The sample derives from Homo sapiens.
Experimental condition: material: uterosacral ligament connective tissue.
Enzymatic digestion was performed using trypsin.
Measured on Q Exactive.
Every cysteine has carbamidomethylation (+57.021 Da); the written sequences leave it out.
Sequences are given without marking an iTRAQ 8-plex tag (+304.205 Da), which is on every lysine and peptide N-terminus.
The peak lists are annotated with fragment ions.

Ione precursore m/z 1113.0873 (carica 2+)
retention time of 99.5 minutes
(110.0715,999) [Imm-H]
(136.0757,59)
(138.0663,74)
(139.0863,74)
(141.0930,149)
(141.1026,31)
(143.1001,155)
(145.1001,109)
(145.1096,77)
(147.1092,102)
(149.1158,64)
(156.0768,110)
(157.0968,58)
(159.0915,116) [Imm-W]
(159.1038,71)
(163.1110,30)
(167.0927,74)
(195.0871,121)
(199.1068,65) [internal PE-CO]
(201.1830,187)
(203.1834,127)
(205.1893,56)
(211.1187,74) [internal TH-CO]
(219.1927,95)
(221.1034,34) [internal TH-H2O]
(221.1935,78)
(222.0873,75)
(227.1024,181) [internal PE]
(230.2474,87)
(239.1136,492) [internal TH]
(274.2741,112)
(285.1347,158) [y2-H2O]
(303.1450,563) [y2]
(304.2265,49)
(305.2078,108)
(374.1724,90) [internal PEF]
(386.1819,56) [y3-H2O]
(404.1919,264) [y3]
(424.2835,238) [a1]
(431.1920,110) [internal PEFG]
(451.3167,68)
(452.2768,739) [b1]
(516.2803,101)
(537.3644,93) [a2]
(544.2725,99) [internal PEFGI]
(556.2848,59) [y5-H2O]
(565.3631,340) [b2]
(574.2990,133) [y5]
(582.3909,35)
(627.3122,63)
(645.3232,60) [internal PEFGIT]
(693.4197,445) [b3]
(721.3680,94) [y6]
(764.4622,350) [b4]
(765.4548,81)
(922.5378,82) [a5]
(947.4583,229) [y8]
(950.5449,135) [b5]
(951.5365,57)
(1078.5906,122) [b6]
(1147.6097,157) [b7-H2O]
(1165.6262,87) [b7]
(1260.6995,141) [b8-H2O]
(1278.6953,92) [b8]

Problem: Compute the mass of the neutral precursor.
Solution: Neutral mass = 2 × (m/z − 1.00728) = 2224.160 Da.

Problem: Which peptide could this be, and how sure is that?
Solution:
  FIQAWQSLPEFGITHF: almost certain, 99%

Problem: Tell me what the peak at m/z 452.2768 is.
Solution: You are looking at b1 at m/z 452.2768, which corresponds to the first residue (F), charge 1+.

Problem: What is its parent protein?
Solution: Fermitin family homolog 2 (FERMT2, Q96AC1), residues 558 to 573.